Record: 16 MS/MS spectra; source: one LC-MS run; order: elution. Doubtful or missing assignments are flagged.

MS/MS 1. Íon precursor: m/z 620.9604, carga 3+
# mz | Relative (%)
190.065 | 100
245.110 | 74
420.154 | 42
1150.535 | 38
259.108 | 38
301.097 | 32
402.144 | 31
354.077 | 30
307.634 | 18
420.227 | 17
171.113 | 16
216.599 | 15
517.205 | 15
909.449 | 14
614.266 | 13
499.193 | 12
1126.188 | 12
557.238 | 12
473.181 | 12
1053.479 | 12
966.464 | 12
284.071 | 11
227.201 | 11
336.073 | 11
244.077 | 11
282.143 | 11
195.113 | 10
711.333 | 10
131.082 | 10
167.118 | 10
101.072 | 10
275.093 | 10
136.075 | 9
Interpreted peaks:
101.072	immonium Q
136.075	immonium Y
167.118	internal PP-CO
190.065	a1
195.113	internal PP
282.143	internal PPS
301.097	b2-H2O
402.144	b3-H2O
420.154	b3
420.227	y3
499.193	b4-H2O
517.205	b4
614.266	b5
909.449	y7
966.464	y8
1150.535	b11
Top candidate: [Carbamidomethyl]-C[Carbamidomethyl]TTPPPPSGPTYQC[Carbamidomethyl]LK, 0.40; else something else, 0.60

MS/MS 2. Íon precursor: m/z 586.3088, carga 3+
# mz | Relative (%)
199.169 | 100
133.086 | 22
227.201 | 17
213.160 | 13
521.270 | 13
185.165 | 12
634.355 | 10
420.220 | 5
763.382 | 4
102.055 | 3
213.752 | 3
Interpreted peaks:
102.055	immonium E
185.165	a2
213.160	b2
420.220	y4
521.270	y5
634.355	y6
763.382	y7
Top candidate: LVAQPAPTSEELTSASR, 0.90
Chemical formula: C74H125N21O28
Cleavages seen: 5 of 16

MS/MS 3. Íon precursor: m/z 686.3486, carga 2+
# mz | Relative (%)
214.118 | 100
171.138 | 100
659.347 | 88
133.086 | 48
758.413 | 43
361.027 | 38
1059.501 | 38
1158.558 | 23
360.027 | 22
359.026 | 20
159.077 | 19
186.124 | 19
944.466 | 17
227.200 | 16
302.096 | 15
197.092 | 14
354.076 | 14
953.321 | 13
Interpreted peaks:
186.124	a2
197.092	b2-NH3
214.118	b2
302.096	internal DE[Carbamidomethyl]
659.347	y7
758.413	y8
944.466	y9
1059.501	y10
1158.558	y11
Top candidate: VNVDE[Carbamidomethyl]VGGEALGR, 0.40; else something else, 0.60

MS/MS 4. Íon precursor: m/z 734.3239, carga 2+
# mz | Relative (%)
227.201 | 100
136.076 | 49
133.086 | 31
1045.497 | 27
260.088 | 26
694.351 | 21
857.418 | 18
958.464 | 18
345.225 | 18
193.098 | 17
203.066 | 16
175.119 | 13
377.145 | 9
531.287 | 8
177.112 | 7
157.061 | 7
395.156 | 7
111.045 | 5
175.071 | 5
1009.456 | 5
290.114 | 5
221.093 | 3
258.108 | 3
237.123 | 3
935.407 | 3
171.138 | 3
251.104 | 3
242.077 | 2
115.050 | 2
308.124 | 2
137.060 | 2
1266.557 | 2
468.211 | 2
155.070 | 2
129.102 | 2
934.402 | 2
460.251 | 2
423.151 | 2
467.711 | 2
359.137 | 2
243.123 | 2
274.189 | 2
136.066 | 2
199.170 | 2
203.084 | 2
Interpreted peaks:
136.076	immonium Y
175.119	y1
242.077	internal DGS-H2O
251.104	a2
258.108	internal ADA
260.088	internal DGS
274.189	y2
308.124	a3
345.225	y3
395.156	a4
423.151	b4
460.251	y4
531.287	y5
694.351	y6
857.418	y7
958.464	y8
1045.497	y9
Top candidate: YDGSSTYYADAVR, 0.99
Chemical formula: C64H90N16O24
Cleavages seen: 9 of 12

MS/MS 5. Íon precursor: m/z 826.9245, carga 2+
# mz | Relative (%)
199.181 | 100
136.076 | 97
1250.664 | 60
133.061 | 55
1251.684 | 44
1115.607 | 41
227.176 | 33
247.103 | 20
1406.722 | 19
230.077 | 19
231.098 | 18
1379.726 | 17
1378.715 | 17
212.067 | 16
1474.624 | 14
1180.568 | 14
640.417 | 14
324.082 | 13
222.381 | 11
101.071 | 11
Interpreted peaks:
101.071	immonium Q
133.061	y1
136.076	immonium Y
199.181	a2
227.176	b2
230.077	y2-NH3
247.103	y2
640.417	b6
1115.607	b10
1406.722	b12
Top candidate: IISGLRPTYNYQNN, 0.90
Chemical formula: C73H113N21O23
Cleavages seen: 5 of 13

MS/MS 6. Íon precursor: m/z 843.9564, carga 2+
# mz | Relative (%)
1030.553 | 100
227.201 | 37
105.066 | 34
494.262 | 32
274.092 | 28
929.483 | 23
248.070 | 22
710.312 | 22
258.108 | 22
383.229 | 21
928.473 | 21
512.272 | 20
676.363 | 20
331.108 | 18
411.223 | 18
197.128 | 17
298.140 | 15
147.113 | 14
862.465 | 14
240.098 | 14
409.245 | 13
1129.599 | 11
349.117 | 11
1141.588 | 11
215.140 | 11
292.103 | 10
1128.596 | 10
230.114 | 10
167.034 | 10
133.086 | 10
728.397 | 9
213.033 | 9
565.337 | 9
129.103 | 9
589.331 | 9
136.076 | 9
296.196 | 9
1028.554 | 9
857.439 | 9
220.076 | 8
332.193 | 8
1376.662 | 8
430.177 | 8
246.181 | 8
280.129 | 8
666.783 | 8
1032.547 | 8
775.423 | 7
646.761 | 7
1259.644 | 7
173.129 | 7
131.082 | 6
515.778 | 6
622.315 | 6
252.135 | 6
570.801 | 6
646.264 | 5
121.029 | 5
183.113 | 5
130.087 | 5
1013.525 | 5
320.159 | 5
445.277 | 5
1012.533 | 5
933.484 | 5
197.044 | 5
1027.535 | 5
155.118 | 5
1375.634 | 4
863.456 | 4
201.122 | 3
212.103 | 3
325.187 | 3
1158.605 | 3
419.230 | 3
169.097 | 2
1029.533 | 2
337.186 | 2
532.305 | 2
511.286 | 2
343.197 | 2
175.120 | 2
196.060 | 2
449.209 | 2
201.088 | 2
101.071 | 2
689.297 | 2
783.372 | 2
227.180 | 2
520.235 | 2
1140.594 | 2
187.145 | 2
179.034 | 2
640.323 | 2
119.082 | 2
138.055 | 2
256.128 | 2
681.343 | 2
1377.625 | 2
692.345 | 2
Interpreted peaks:
101.071	a1
129.103	y1-H2O
130.087	y1-NH3
147.113	y1
256.128	internal PAS
298.140	b3-NH3
325.187	internal LTQ-H2O
332.193	y3
343.197	internal LTQ
411.223	b4-NH3
445.277	y4
511.286	b5-H2O
512.272	b5-NH3
515.778	y11^2
532.305	y5
570.801	y12-H2O^2
589.331	y6
640.323	b6-NH3
676.363	y7
775.423	y8
862.465	y9
1012.533	y11-H2O
1013.525	y11-NH3
1030.553	y11
1140.594	y12-H2O
1141.588	y12-NH3
1158.605	y12
1259.644	y13
Top candidate: QSVLTQPASVSGSLGQK, 0.99
Chemical formula: C71H123N21O26
Cleavages seen: 11 of 16

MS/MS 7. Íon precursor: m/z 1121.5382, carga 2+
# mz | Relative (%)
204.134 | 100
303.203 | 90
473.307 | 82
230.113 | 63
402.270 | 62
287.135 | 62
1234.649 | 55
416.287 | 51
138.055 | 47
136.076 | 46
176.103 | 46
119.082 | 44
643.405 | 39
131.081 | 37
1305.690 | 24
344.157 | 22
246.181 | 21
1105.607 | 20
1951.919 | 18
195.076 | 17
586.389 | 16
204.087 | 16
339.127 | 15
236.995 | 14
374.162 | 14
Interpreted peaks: nothing assigned
Top candidate: unknown

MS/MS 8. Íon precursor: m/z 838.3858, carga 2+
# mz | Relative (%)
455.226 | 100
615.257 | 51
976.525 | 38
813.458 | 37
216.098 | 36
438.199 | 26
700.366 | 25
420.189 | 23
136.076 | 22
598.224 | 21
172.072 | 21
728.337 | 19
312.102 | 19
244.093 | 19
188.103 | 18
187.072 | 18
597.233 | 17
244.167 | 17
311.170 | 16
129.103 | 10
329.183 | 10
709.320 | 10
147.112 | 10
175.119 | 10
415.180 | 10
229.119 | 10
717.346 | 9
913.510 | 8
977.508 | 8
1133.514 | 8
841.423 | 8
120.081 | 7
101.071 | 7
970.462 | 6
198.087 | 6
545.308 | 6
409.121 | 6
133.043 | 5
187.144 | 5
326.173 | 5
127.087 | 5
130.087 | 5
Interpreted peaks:
101.071	immonium Q
129.103	y1-H2O
130.087	y1-NH3
133.043	immonium C(cam)
136.076	immonium Y
147.112	y1
187.072	b2
216.098	internal DQ-CO
229.119	internal DL
244.093	internal DQ
415.180	b4
438.199	y4-NH3
455.226	y4
597.233	y5-H2O
598.224	y5-NH3
615.257	y5
728.337	y6
841.423	y7
970.462	y8
1133.514	y9
Top candidate: ADLDQYELLC[Carbamidomethyl]PD[Dehydrated]NK, 0.85; else something else, 0.15
Chemical formula: C72H110N18O26S
Cleavages seen: 9 of 13

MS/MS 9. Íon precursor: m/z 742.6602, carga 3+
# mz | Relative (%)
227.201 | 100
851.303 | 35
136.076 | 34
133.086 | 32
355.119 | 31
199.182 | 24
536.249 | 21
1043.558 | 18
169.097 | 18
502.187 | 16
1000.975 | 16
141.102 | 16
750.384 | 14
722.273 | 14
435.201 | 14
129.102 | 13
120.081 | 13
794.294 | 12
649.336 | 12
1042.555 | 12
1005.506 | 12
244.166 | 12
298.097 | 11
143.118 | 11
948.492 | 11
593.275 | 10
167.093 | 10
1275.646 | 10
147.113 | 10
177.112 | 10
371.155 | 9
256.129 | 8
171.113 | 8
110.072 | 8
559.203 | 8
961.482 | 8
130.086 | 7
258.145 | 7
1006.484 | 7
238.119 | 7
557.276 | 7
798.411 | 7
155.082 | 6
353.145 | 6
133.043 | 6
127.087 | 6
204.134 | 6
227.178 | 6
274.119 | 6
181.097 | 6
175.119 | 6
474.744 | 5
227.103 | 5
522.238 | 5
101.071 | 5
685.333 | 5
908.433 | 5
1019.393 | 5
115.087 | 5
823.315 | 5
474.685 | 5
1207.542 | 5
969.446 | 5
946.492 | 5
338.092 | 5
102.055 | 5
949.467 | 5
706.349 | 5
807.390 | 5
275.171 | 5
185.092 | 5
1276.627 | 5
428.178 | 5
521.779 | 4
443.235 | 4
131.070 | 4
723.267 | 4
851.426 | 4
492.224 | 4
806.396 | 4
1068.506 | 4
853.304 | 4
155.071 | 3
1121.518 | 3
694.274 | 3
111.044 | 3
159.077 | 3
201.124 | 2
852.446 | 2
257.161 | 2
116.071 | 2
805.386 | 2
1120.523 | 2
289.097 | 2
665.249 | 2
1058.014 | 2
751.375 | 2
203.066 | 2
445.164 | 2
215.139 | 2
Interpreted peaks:
101.071	immonium Q
102.055	immonium E
110.072	immonium H
120.081	immonium F
129.102	y1-H2O
130.086	y1-NH3
133.043	immonium C(cam)
136.076	immonium Y
147.113	y1
238.119	internal PAS-H2O
256.129	internal PAS
257.161	y2-H2O
258.145	y2-NH3
275.171	y2
355.119	b2
371.155	internal PASD
428.178	internal PASDG
435.201	y3
474.685	b7^2
474.744	y8^2
502.187	b3
536.249	y4
559.203	b4
649.336	y5
694.274	a5
722.273	b5
750.384	y6
823.315	a6
851.303	b6
851.426	y7
948.492	y8
1005.506	y9
1019.393	b8
1120.523	y10
1121.518	y10 isotope
1207.542	y11
Top candidate: [Carbamidomethyl]-C[Carbamidomethyl]HFGYEPASDGPTTLTC[Carbamidomethyl]QK, 0.45; else C[Carbamidomethyl]H[Carbamidomethyl]FGYEPASDGPTTLTC[Carbamidomethyl]QK, 0.30; else something else, 0.25
The fragments leave the site open.

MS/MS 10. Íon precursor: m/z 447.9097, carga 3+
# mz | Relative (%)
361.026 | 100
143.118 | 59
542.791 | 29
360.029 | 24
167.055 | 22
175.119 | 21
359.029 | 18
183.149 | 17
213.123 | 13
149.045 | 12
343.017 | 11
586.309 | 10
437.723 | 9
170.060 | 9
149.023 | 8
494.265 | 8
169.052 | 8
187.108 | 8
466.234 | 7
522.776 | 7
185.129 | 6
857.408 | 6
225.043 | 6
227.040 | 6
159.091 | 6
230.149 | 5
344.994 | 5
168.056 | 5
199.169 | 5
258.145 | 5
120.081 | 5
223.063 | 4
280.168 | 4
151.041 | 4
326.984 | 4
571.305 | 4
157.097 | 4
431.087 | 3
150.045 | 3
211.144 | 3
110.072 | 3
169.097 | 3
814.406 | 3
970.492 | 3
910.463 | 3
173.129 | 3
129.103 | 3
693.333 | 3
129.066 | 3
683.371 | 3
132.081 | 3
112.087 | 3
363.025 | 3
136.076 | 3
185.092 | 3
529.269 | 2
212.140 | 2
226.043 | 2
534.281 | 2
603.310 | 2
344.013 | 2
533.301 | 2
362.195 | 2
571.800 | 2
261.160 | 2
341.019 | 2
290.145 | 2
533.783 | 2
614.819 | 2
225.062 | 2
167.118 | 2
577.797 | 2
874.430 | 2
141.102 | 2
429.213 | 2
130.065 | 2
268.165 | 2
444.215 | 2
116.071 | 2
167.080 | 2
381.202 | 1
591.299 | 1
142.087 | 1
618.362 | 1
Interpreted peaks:
112.087	immonium R-NH3
143.118	a1
175.119	y1
230.149	a2
258.145	b2
268.165	internal PLG
280.168	y4^2
290.145	y2
362.195	y9^3
437.723	y7^2
494.265	y8^2
533.783	y9-H2O^2
534.281	y9-NH3^2
542.791	y9^2
577.797	y10-NH3^2
586.309	y10^2
857.408	y7-NH3
874.430	y7
970.492	y8-NH3
Top candidate: [Carbamidomethyl]-LSPLGEELRDR, 0.40; else something else, 0.60

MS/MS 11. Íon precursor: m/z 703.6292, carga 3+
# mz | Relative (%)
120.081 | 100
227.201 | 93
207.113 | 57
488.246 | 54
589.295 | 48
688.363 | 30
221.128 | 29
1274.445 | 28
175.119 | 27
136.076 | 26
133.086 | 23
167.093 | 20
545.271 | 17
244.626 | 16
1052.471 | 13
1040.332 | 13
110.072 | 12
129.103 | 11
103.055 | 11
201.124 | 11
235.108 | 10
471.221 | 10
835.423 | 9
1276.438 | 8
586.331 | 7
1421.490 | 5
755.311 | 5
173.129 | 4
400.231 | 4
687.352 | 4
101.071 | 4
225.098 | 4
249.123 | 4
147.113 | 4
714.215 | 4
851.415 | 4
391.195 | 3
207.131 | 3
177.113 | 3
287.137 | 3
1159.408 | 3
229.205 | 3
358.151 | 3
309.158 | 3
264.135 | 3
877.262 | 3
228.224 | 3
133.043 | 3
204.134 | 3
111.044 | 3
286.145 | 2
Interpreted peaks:
110.072	immonium H
120.081	immonium F
133.043	immonium C(cam)
136.076	immonium Y
173.129	internal VT-CO
175.119	y1
201.124	internal VT
207.113	a2
235.108	b2
244.626	y4^2
286.145	y5-H2O^2
287.137	y2-NH3
358.151	internal YH[Carbamidomethyl]
391.195	y3
471.221	y4-NH3
488.246	y4
589.295	y5
688.363	y6
755.311	b5
835.423	y7
1159.408	b8
1274.445	b9
1421.490	b10
Top candidate: SFYYH[Carbamidomethyl]C[Carbamidomethyl]DEDFVTPSER, 0.60; else [Carbamidomethyl]-SFYYHC[Carbamidomethyl]DEDFVTPSER, 0.05; else something else, 0.35
The fragments leave the site open.

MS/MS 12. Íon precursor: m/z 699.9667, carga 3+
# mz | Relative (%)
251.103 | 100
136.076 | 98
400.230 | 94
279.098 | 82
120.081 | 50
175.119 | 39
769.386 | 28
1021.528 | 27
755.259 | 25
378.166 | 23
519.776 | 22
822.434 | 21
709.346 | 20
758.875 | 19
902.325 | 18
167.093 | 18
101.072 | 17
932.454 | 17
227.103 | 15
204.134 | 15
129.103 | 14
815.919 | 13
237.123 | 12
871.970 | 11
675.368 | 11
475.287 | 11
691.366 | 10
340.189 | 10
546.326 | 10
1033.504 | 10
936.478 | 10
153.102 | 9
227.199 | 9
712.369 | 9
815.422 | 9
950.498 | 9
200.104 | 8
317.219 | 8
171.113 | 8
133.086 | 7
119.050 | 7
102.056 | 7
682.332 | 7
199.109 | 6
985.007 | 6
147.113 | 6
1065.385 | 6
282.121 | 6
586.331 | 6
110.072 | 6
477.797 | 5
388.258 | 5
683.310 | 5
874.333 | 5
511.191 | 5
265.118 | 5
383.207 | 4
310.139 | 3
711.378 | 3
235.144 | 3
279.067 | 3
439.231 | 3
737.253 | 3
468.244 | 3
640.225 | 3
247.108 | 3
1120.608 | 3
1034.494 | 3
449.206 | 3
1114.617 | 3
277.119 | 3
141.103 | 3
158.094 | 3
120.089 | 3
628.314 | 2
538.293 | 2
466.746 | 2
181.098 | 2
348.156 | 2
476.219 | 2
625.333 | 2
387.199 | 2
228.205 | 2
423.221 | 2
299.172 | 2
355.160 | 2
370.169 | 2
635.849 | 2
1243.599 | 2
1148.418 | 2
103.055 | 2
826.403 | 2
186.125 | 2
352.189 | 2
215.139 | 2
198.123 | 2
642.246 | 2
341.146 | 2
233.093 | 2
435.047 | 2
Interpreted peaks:
102.056	immonium E
110.072	immonium H
120.081	immonium F
136.076	immonium Y
158.094	y1-NH3
167.093	a1
175.119	y1
282.121	b2
439.231	y3
511.191	b5
538.293	y4
625.333	y5
640.225	b6
712.369	y6
737.253	b7-H2O
755.259	b7
769.386	y7
874.333	a8
902.325	b8
932.454	y8
1033.504	y9
1065.385	b9
1148.418	b10-H2O
Top candidate: [Carbamidomethyl]-HSGGDEDFYTYGSSVTYR, 0.35; else H[Carbamidomethyl]SGGDEDFYTYGSSVTYR, 0.35; else something else, 0.30
The fragments leave the site open.

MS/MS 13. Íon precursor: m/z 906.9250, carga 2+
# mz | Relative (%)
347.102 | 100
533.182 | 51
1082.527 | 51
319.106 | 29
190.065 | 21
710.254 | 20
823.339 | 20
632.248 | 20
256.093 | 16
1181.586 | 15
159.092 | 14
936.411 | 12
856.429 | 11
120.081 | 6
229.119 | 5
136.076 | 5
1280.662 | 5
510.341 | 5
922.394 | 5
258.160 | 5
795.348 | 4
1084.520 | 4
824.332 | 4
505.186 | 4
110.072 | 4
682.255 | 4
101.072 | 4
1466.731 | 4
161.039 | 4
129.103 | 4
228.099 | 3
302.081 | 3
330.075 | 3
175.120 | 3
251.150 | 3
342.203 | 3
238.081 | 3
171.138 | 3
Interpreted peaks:
110.072	immonium H
129.103	y1-H2O
159.092	immonium W
190.065	a1
251.150	internal HI
319.106	a2
347.102	b2
505.186	a3
510.341	y4
533.182	b3
632.248	b4
710.254	internal PEGC[Carbamidomethyl]EH
856.429	y7
1082.527	y9
1181.586	y10
1280.662	y11
1466.731	y12
Top candidate: [Carbamidomethyl]-C[Carbamidomethyl]EWVVPEGC[Carbamidomethyl]EHILK, 0.20; else C[Carbamidomethyl]E[Carbamidomethyl]WVVPEGC[Carbamidomethyl]EHILK, 0.20; else something else, 0.60
The fragments leave the site open.

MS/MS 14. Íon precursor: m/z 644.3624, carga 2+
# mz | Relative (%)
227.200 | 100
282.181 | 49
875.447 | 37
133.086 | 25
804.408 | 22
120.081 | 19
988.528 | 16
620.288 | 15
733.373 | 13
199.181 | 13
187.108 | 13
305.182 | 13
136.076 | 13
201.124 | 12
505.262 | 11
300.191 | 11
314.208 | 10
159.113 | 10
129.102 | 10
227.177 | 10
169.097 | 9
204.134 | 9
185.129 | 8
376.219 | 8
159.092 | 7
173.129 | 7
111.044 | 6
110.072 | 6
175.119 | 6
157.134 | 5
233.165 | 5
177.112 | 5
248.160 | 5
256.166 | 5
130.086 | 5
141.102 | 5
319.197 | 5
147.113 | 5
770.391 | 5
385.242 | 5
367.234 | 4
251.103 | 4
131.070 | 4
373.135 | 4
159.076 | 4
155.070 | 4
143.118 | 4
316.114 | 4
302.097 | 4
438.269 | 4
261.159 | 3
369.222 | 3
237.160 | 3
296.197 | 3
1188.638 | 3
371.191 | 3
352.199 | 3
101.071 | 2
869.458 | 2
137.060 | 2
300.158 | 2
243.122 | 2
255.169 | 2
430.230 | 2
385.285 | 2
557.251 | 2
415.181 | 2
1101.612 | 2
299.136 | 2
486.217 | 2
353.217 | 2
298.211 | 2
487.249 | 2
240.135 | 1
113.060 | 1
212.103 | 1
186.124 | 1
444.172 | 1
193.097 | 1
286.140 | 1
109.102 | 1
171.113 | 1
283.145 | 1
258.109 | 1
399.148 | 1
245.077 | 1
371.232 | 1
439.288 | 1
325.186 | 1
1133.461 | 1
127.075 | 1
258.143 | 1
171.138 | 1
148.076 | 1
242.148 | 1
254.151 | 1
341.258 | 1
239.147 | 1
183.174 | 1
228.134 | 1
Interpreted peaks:
129.102	y1-H2O
130.086	y1-NH3
147.113	y1
159.113	a2
169.097	b2-H2O
187.108	b2
248.160	y2
256.166	internal LAA
282.181	b3-H2O
296.197	internal SLL-H2O
298.211	internal LLA
300.191	b3
314.208	internal SLL
319.197	y3
371.191	internal AAID
373.135	internal DE[Carbamidomethyl]A
385.242	internal SLLA
415.181	internal IDE[Carbamidomethyl]
486.217	internal AIDE[Carbamidomethyl]
487.249	y4-H2O
505.262	y4
620.288	y5
733.373	y6
804.408	y7
875.447	y8
988.528	y9
1101.612	y10
1188.638	y11
Top candidate: VSLLAAIDE[Carbamidomethyl]ATK, 0.70; else something else, 0.30

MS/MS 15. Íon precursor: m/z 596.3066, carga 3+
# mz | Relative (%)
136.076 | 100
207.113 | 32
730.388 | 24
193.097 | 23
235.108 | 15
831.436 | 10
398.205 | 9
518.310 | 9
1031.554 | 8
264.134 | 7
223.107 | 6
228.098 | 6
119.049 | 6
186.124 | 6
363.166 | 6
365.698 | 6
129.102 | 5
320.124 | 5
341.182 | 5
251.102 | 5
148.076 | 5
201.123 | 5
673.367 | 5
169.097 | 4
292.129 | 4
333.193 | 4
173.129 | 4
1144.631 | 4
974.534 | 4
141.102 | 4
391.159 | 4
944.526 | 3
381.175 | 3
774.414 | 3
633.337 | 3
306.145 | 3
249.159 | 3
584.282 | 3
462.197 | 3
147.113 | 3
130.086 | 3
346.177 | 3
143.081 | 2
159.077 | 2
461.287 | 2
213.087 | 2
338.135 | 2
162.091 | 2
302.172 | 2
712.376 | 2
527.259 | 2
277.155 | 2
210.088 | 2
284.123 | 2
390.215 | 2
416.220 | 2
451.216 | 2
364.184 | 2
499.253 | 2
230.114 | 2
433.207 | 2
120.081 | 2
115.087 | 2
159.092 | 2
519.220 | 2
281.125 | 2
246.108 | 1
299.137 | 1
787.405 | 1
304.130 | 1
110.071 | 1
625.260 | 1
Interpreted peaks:
115.087	internal AA-CO
129.102	y1-H2O
130.086	y1-NH3
136.076	immonium Y
143.081	internal AA
147.113	y1
159.077	internal AS
159.092	immonium W
173.129	internal LS-CO
201.123	internal LS
207.113	a2
223.107	internal SY-CO
228.098	internal ASS-H2O
230.114	internal AAS
235.108	b2
246.108	internal ASS
249.159	internal YL-CO
251.102	internal SY
277.155	internal YL
302.172	internal SLT
306.145	b3
320.124	internal SSY-H2O
333.193	y2
338.135	internal SSY
346.177	internal SYL-H2O
364.184	internal SYL
365.698	y5^2
398.205	internal PD[Carbamidomethyl]K
416.220	y6^2
451.216	internal SSYL
461.287	y3
462.197	b5-H2O
499.253	internal TPD[Carbamidomethyl]K
584.282	internal PD[Carbamidomethyl]KW
625.260	b6-H2O
633.337	y4
712.376	y5-H2O
730.388	y5
831.436	y6
944.526	y7
1031.554	y8
1144.631	y9
Top candidate: YAASSYLSLTPD[Carbamidomethyl]KWK, 0.40; else YAASSYLSLTPDK[Carbamidomethyl]WK, 0.35; else something else, 0.25
The fragments leave the site open.

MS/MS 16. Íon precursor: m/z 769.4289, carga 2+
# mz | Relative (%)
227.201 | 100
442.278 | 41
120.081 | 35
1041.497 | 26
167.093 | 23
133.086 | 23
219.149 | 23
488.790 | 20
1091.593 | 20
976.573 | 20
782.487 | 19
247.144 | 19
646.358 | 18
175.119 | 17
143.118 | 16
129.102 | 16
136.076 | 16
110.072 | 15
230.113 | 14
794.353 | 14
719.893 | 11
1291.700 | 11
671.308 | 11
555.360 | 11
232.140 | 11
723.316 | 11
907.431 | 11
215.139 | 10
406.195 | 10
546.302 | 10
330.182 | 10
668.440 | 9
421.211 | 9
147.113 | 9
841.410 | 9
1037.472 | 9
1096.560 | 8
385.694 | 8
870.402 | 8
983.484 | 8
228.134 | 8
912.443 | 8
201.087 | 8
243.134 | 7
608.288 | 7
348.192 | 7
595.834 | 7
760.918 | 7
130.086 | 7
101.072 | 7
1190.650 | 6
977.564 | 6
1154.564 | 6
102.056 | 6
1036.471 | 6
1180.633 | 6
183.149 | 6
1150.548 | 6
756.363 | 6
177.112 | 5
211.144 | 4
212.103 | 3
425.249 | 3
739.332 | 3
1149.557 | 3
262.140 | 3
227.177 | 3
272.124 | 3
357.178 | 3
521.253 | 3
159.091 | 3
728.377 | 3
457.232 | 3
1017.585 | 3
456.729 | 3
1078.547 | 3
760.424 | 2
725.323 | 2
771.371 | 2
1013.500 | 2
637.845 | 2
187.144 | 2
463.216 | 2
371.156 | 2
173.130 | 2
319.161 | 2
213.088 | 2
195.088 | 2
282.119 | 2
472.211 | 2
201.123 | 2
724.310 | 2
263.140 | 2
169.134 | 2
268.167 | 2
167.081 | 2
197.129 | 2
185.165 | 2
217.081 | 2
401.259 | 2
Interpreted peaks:
110.072	immonium H
120.081	immonium F
173.130	internal TV-CO
175.119	y1
183.149	internal LP-CO
201.123	internal TV
211.144	internal LP
219.149	a2
228.134	internal NL
232.140	y2
247.144	b2
268.167	internal PIG
330.182	b3-H2O
348.192	b3
425.249	y4-NH3
442.278	y4
463.216	internal FTVD
488.790	y8^2
546.302	y9^2
555.360	y5
595.834	y10^2
637.845	y11-NH3^2
646.358	y11^2
668.440	y6
719.893	y12^2
756.363	b6
760.424	parent-H2O^2
760.918	parent-NH3^2
782.487	y7
870.402	b7
976.573	y8
983.484	b8
1078.547	b9-H2O
1091.593	y9
1096.560	b9
1190.650	y10
1291.700	y11
Top candidate: VFTVDH[Carbamidomethyl]NLLPIGR, 0.75; else something else, 0.25

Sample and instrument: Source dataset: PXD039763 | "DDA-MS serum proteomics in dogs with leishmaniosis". The sample was obtained from Canis lupus familiaris. Serum from healthy and Leishmania-infected dogs was pooled and processed by enrichment and fractionation to build a DDA spectral library for later SWATH-MS. Conditions of this sample: material: serum; extract: SCX elution 100 mM NH4HCO3. Protein digestion was performed with trypsin. MS used: Q Exactive.